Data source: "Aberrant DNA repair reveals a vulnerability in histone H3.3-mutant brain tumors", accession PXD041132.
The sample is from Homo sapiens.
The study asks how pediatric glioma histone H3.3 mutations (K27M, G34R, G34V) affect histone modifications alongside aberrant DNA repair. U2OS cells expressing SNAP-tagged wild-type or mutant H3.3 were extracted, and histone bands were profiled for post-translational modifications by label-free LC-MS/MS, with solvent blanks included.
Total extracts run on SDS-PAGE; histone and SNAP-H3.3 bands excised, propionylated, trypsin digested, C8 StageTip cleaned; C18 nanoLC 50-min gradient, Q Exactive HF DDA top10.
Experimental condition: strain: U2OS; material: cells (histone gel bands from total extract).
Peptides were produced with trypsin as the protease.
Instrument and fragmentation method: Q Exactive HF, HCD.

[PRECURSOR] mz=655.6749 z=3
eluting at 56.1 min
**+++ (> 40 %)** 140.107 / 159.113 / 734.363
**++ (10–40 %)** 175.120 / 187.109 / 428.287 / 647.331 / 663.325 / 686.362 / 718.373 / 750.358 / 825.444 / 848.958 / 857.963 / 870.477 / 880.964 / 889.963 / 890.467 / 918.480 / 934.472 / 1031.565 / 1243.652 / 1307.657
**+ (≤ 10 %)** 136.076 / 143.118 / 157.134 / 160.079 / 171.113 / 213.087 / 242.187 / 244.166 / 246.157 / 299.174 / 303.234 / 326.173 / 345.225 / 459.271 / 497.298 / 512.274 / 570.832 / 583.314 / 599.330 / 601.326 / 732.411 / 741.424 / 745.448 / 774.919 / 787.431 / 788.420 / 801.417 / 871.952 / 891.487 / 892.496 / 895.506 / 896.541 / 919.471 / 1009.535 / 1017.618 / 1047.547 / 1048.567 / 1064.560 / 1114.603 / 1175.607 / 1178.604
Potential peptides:
* SVETLKEMIK(lac)SGMNVAR (prob. 0.75)
Peak annotations:
m/z 175.120: y1
m/z 246.157: y2
m/z 345.225: y3
m/z 459.271: y4
m/z 647.331: y6
m/z 734.363: y7
m/z 934.472: y8
m/z 1178.604: y10
m/z 1307.657: y11
m/z 718.373: y12++
m/z 774.919: y13++
m/z 825.444: y14++
m/z 889.963: y15++
m/z 187.109: b2
m/z 787.431: b7
m/z 880.964: y15-H2O++
m/z 512.274: b5-H2O
m/z 159.113: a2
m/z 143.118: internal VA-CO
m/z 171.113: internal VA
m/z 242.187: internal LK
m/z 890.467: y15++ 13C